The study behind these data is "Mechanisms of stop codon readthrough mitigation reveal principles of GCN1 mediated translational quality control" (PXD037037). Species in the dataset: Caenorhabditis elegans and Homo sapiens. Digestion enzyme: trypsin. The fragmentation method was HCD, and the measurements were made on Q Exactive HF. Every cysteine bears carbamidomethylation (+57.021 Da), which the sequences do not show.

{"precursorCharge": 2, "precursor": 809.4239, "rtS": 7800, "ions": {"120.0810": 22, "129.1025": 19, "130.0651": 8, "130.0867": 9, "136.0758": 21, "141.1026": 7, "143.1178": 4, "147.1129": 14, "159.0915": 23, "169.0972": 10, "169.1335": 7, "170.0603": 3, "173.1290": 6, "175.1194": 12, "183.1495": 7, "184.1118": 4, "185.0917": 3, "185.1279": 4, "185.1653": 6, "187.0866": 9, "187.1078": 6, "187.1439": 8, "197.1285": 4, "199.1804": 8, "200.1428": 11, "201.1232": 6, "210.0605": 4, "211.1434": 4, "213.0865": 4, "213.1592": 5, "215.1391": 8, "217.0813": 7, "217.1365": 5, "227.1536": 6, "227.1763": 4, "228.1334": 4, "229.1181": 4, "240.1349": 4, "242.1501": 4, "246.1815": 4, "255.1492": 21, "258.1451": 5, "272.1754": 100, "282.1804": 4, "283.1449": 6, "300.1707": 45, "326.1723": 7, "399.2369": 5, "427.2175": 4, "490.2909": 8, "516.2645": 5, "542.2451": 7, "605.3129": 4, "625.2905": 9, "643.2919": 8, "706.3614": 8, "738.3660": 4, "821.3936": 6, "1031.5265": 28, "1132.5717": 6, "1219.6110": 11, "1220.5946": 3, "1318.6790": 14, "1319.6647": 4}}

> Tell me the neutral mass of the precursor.
In daltons, 1616.833, from (m/z − 1.00728) × 2.

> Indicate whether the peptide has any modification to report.
None.

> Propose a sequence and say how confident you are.
WIVSTPIDTDTIEK - almost certain

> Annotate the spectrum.
147.1129 y1, 490.2909 y4, 605.3129 y5, 706.3614 y6, 821.3936 y7, 1031.5265 y9, 516.2645 y9++, 1132.5717 y10, 1219.6110 y11, 1318.6790 y12, 300.1707 b2, 399.2369 b3, 129.1025 y1-H2O, 130.0867 y1-NH3, 258.1451 y2-H2O, 272.1754 a2, 169.0972 internal-VS-H2O, 183.1495 internal-PI-CO, 185.1653 internal-IV-CO, 187.1078 internal-VS, 187.1439 internal-TI-CO, 197.1285 internal-TI-H2O, 201.1232 internal-ID-CO, 211.1434 internal-PI, 213.1592 internal-IV, 215.1391 internal-TI, 217.0813 internal-DT, 229.1181 internal-ID, 326.1723 internal-PID, 427.2175 internal-TPID, 542.2451 internal-PIDTD, 643.2919 internal-PIDTDT, 159.0915 W immonium

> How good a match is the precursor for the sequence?
The theoretical value, m/z 809.4222, yields a relative error of +2.2 ppm.

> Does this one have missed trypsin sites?
Count: 0.